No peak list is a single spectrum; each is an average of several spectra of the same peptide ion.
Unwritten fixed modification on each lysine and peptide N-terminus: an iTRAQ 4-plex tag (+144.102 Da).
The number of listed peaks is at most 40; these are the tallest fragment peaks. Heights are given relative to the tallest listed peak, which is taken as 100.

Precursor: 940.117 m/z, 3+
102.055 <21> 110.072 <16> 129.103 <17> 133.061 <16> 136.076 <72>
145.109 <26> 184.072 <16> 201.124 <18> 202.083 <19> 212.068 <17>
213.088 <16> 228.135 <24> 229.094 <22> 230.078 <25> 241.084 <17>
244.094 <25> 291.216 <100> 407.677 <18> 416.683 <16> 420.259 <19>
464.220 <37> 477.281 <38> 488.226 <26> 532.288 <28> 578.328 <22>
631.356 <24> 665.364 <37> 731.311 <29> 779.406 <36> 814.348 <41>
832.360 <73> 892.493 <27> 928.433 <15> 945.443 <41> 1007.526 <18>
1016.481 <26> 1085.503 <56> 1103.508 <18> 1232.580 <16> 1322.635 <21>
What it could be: {"NNDNETIASFFVSNNDLNSTGEK": "confident, 99%"}
Chemical formula: C113[13C]6H184N32[15N]2O45
Monoisotopic mass: 2817.3297 Da
Intensity explained: 72%
Fragment assignments:
291.216: y(1)
832.360: b(6)
1085.503: b(9)-H2O
945.443: b(7)
814.348: b(6)-H2O
477.281: y(3)
665.364: y(5)
779.406: y(6)
731.311: b(5)
892.493: y(7)
1016.481: b(8)
145.109: whole tag
488.226: b(3)
230.078: int(ND)
244.094: int(NE)
228.135: int(LN)
229.094: int(NN)
578.328: y(4)
102.055: imm(E)
1322.635: y(11)
202.083: int(SN)
420.259: y(2)
1007.526: y(8)
1103.508: b(9)
184.072: int(SN-H2O)
1232.580: b(10)-H2O

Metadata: Biological source: Plasmodium falciparum. The fragments were produced by HCD.